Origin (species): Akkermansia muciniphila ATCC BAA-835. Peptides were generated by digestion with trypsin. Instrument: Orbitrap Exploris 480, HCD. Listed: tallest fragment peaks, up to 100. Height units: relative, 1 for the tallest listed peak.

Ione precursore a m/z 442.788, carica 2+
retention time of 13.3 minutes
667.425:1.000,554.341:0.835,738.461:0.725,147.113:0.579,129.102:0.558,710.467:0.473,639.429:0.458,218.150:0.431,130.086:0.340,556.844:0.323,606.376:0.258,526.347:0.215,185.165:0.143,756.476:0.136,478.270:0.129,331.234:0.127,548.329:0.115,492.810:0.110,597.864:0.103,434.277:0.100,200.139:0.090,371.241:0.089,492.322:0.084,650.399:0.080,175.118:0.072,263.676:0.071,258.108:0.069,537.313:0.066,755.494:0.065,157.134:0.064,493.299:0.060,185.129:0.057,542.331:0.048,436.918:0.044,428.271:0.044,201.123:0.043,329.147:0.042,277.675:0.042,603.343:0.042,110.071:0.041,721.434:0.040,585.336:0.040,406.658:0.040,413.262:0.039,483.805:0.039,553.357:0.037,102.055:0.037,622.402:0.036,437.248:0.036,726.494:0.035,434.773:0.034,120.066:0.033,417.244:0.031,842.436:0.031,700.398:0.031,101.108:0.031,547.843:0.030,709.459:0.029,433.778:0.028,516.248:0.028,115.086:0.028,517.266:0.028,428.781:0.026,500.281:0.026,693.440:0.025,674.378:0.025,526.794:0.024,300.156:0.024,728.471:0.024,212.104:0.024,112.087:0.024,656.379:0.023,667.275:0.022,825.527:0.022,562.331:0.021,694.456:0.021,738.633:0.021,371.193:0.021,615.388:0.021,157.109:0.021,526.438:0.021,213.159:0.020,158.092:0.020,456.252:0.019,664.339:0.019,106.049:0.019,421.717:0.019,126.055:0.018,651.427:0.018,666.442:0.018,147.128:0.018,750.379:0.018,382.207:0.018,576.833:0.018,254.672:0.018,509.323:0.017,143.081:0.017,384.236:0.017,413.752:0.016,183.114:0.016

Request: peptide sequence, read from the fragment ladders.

Charge 2+ and m/z 442.788 put the neutral mass of the precursor at 883.561 Da.

Reading the y ions from the C-terminus, with water plus a proton (19.018) as the start:
y1 147.113: +128.095 = K
y2 218.150: +71.037 = A
y3 331.234: +113.084 = L/I
y(n) 615.388: +284.154 = a mass that would fit Q + R
y(n) 728.471: +113.083 = L/I
From: last y ion; to: whole peptide (MH+); difference: 156.10 = R

b series (read from the N-terminus; start 1.007, a proton):
b(n) 384.236: +383.229 = a gap (residues unknown)
b(n) 554.341: +170.105 = a mass that would fit A + V, or G + L/I
b(n) 667.425: +113.084 = L/I
b(n) 738.461: +71.036 = A
The gap from the last b ion to the whole peptide (MH+, less water) is 128.10, which corresponds to K

The complement of y 615.388 lies 114.05 from b 384.236: N

Result: RLN{170.105}LAK, incomplete where a mass is shown. L stands for leucine or isoleucine, which have the same mass.

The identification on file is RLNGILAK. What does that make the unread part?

- GI: calculated 170.106, observed 170.105
Its calculated mass is 883.560 Da, and the precursor gives 883.561.

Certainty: 99%
Fragment assignments: 101.108 (K immonium); 112.087 (R-NH3 immonium); 129.102 (y1-H2O+); 130.086 (y1-NH3+); 147.113 (y1+); 157.134 (int(LA-CO)); 185.129 (int(LA)); 200.139 (y2-H2O+); 201.123 (y2-NH3+); 218.150 (y2+); 277.675 (b5++); 331.234 (y3+); 384.236 (b3+); 433.778 (p-H2O++); 434.277 (p-NH3++); 526.347 (a5+); 537.313 (b5-NH3+); 554.341 (b5+); 615.388 (y6+); 639.429 (a6+); 650.399 (b6-NH3+); 667.425 (b6+); 710.467 (a7+); 721.434 (b7-NH3+); 728.471 (y7+); 738.461 (b7+)